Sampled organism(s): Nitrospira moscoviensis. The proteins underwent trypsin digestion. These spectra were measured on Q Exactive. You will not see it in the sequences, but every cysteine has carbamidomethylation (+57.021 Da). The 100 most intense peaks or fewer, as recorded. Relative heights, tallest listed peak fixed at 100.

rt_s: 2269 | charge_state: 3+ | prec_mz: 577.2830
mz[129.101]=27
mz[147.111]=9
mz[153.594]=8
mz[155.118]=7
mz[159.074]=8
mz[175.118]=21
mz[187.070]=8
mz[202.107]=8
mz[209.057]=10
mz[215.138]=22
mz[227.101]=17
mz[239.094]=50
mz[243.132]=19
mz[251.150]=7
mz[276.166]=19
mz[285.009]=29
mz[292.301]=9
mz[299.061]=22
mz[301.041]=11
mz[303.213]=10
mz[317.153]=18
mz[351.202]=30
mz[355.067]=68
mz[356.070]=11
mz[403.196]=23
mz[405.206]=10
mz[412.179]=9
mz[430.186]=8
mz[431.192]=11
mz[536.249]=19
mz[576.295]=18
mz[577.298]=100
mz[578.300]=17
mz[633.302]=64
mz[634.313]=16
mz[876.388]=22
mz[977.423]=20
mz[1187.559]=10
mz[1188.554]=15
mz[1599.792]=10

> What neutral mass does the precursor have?
1728.827 Da = 3 × (m/z − 1.00728).

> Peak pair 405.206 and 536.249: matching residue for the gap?
Observed difference: 131.043. Matching residue: methionine (M). Residue mass: 131.040.

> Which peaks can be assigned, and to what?
y1 (175.118), a2 (215.138), b2 (243.132), y2 (276.166), y5++ (317.153), y3 (405.206), y8-NH3++ (430.186), y4 (536.249), y5 (633.302), y8 (876.388), y9 (977.423), y11 (1187.559)

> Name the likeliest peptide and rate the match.
IEGKDPLTGGEPMETR
Match probability: 0.99
Other candidates: none close